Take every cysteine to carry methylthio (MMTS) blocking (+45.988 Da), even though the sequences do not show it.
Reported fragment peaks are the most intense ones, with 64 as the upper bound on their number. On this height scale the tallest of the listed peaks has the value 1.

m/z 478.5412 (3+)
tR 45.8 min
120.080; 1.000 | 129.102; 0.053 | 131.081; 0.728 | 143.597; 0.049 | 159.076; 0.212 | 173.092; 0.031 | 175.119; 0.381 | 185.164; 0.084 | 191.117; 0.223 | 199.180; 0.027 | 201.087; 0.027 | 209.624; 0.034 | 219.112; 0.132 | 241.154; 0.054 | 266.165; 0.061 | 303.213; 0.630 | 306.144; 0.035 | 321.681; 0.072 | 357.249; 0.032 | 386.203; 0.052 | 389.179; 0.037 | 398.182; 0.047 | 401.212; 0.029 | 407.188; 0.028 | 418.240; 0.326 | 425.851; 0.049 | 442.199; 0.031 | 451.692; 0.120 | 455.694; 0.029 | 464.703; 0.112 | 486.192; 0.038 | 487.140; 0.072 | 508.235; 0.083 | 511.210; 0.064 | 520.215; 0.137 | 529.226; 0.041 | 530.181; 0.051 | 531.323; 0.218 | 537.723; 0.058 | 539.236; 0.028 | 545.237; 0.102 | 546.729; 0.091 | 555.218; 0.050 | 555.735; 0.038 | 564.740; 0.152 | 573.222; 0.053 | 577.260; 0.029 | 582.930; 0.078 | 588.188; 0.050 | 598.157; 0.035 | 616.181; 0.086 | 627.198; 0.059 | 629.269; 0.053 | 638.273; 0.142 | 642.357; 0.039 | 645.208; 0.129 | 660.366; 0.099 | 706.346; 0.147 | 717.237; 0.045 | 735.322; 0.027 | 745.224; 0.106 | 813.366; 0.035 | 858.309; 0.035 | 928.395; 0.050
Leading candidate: SAFAEDEELDKR, carrying an aluminium ion in place of three protons (+23.958 Da) at an undetermined site (strong, 90%)
Neutral mass: 1432.602 Da
Peak annotations: 175.12: y1+ | 303.21: y2+ | 418.24: y3+ | 209.62: y3++ | 531.32: y4+ | 266.17: y4++ | 660.37: y5+ | 813.37: y6+ | 407.19: y6++ | 928.40: y7+ | 464.70: y7++ | 529.23: y8++ | 564.74: y9++ | 638.27: y10++ | 425.85: y10+++ | 159.08: b2+ | 306.14: b3+ | 143.60: y2-NH3++ | 401.21: y3-NH3+ | 642.36: y5-H2O+ | 321.68: y5-H2O++ | 398.18: y6-H2O++ | 455.69: y7-H2O++ | 520.22: y8-H2O++ | 555.74: y9-H2O++ | 629.27: y10-H2O++ | 131.08: a2+ | 173.09: int. AE-CO | 191.12: int. AF-CO | 201.09: int. AE | 219.11: int. AF | 120.08: imm(F)

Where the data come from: The specimen is from Marchantia polymorpha. Protease used: trypsin. Tandem mass spectra were obtained on Orbitrap Exploris 480 by means of HCD fragmentation.